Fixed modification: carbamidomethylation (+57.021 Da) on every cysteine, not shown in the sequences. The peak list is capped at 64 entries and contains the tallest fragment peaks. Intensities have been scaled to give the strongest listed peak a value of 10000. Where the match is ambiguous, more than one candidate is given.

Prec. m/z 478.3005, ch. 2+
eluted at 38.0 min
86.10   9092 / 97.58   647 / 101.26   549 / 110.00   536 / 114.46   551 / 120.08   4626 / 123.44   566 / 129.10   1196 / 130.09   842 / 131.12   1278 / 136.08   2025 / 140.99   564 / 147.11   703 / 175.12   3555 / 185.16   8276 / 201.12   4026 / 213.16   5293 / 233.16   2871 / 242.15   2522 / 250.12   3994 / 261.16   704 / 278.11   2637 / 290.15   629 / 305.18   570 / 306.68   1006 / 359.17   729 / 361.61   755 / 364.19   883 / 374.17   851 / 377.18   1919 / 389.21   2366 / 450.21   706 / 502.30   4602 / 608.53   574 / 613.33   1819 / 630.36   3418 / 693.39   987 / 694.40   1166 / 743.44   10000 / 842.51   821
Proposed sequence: LVLQIVDR (confidence 0.80) or LVLQLVDR (confidence 0.20)
I/L variants: identical fragment masses.
Annotated peaks (first sequence): y6 (743.44), imm(L/I) (86.10), a2 (185.16), b2 (213.16), y4 (502.30), y1 (175.12), y5 (630.36), int. LQ (242.15), y3 (389.21), y5-NH3 (613.33), y5-H2O 2+ (306.68), y7 (842.51), y2 (290.15)

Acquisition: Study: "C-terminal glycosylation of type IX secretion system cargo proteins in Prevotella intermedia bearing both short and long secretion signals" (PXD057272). The sample was prepared from Prevotella intermedia ATCC 25611 = DSM 20706. Recorded for this sample: strain: ATCC 25611; medium: brain-heart infusion and tryptic soy broth with hemin, vitamin K and cysteine; time: 24 h growth. Proteins were cut into peptides with trypsin. Source instrument: Orbitrap Fusion Lumos.